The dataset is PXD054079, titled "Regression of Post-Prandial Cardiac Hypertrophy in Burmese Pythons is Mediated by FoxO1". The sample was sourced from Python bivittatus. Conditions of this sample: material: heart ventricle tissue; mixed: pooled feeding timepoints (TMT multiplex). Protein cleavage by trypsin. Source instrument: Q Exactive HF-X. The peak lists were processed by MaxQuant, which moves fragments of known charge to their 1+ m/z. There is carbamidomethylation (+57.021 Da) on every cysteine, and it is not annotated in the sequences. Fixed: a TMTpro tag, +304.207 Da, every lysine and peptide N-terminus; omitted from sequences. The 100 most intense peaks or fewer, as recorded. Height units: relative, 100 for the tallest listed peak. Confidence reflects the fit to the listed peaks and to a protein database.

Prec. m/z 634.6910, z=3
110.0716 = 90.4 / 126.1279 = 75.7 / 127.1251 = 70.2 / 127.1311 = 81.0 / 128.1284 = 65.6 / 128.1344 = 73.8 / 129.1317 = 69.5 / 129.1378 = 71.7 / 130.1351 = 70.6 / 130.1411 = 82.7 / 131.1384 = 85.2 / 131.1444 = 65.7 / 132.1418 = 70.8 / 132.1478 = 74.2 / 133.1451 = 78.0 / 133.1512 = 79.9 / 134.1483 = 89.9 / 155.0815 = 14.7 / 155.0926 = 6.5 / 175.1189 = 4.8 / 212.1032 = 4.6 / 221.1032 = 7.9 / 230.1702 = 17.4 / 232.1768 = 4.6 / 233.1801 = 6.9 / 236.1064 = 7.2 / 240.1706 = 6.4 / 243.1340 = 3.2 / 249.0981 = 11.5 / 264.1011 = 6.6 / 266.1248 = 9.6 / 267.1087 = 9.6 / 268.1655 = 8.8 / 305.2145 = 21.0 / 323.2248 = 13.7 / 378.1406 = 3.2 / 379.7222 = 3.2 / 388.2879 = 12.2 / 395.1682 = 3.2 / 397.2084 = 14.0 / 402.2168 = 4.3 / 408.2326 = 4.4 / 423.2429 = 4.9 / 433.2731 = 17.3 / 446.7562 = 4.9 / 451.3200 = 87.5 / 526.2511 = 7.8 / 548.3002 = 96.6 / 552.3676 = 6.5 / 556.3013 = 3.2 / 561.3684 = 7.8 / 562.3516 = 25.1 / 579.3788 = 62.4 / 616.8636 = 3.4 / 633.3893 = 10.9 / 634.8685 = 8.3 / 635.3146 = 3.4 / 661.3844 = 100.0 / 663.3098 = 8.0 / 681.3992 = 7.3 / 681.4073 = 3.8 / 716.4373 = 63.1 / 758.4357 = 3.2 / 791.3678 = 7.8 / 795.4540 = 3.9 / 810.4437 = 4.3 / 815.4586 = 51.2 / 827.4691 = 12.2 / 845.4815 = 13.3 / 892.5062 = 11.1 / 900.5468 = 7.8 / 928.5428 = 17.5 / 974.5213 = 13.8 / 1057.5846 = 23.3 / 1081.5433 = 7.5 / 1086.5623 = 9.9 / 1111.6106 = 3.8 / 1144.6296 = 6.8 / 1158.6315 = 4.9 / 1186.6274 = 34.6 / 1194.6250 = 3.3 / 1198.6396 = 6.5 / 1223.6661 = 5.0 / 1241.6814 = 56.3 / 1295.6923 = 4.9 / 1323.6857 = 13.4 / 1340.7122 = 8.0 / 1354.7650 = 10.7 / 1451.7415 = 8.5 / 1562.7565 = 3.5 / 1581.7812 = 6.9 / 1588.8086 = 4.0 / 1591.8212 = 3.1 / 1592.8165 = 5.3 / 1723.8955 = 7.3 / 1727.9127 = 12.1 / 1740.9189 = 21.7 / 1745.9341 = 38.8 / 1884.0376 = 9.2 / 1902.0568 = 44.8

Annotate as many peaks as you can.
- b3, 661.3844
- b2, 548.3002
- Imm-H, 110.0716
- reporter, 134.1483
- y1, 451.3200
- reporter, 131.1384
- reporter, 130.1411
- reporter, 127.1311
- reporter, 133.1512
- reporter, 133.1451
- reporter, 126.1279
- reporter, 132.1478
- reporter, 128.1344
- reporter, 129.1378
- reporter, 132.1418
- reporter, 130.1351
- reporter, 127.1251
- reporter, 129.1317
- reporter, 131.1444
- reporter, 128.1284
- y3, 716.4373
- y2, 579.3788
- y8, 1241.6814
- b5, 815.4586
- parent, 1902.0568
- b8, 1186.6274
- y2-NH3, 562.3516
- b7, 1057.5846
- whole tag, 305.2145
- b6, 928.5428
- b1, 433.2731
- int. PG, 155.0815
- int. PGLE, 397.2084
- y5, 974.5213
- b9, 1323.6857
- y4, 845.4815
- y4-H2O, 827.4691
- int. EH-H2O, 249.0981
- y9, 1354.7650
- int. HQ, 266.1248
- int. EH, 267.1087
- int. LPG, 268.1655
- b10, 1451.7415
- int. PGLEEH, 663.3098
- y2-H2O, 561.3684
- int. PGLEE, 526.2511
- a6, 900.5468
- y7, 1144.6296
- y8-H2O, 1223.6661
- a8, 1158.6315
- y4++, 423.2429
- a9, 1295.6923
- int. LE, 243.1340
- int. EHQ, 395.1682
- b4, 758.4357

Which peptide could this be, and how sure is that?
QDLPGLEEHQK, 99%

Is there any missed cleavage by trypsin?
Zero.